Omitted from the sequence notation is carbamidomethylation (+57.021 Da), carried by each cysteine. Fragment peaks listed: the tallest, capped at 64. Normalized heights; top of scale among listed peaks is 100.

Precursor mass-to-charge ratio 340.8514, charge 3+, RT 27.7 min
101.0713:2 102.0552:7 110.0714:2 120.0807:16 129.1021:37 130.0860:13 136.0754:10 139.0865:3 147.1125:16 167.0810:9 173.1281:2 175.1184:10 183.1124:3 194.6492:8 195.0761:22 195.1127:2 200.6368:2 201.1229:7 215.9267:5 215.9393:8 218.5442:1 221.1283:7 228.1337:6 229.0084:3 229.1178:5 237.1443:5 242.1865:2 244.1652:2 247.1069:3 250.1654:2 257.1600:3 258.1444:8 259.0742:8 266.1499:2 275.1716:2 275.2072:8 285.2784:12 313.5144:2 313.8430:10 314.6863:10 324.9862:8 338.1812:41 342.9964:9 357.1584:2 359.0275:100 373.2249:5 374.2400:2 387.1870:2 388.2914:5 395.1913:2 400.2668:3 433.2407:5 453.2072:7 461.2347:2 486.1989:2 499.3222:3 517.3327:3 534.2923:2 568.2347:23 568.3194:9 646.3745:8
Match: QM(ox)VEELKK 0.99
Modifications: oxidation on M2
Elemental formula: C43H77N11O15S
Precursor mass error: +0.2 ppm
Intensity explained: 26%
Protein: Sec translocon accessory complex subunit YajC (yajC, B9L683)
Order not shown by the fragments: Q1-M2
Peaks accounted for: 101.0713 a1 | 102.0552 E immonium | 129.1021 y1-H2O | 130.0860 y1-NH3 | 147.1125 y1 | 194.6492 y3++ | 250.1654 y4-H2O++ | 259.0742 b2-NH3 | 275.2072 y2 | 314.6863 y5-H2O++ | 357.1584 b3-H2O | 373.2249 y6++ | 388.2914 y3 | 486.1989 b4-H2O | 499.3222 y4-H2O | 517.3327 y4 | 646.3745 y5

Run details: The sample analysed here came from Nautilia sp. PV-1. Sample conditions: strain: PV-1; material: cells; genome: NZ_CP026530. The proteins underwent trypsin digestion. Instrument = Q Exactive HF.